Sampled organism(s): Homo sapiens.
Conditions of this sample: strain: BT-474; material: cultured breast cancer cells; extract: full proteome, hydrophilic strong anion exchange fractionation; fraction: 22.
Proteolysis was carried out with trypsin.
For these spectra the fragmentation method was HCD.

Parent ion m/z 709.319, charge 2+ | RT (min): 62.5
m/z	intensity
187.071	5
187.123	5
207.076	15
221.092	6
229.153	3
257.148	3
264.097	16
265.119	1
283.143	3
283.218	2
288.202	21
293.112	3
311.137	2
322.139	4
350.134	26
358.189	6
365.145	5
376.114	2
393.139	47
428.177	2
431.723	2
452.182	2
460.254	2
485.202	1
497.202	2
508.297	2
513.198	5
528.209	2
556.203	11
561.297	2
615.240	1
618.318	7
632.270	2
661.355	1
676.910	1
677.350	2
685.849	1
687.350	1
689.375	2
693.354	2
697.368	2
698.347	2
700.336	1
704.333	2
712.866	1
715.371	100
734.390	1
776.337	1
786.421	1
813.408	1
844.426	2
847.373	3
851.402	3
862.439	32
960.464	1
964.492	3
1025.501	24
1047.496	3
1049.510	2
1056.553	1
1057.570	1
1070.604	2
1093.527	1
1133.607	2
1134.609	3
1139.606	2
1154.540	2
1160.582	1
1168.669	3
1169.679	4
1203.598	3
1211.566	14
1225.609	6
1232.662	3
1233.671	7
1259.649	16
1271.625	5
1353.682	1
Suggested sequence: [+43.0058]-YGEYFPGTGDLR (firm, 99%)
Modifications: carbamylation on the N-terminus; Cleavages seen: 9 of 11
Marked peaks: internal-GE at 187.071, b1 at 207.076, b2 at 264.097, internal-EY-CO at 265.119, internal-YF-CO at 283.143, y2 at 288.202, internal-EY at 293.112, internal-YF at 311.137, internal-GEY at 350.134, y7++ at 358.189, a3 at 365.145, b3 at 393.139, internal-PGTGD at 428.177, y8++ at 431.723, y4 at 460.254, internal-GEYF at 497.202, a4 at 528.209, b4 at 556.203, y5 at 561.297, y6 at 618.318, y7-NH3 at 698.347, y7 at 715.371, y8-H2O at 844.426, y8 at 862.439, y9 at 1025.501, y10 at 1154.540, y11 at 1211.566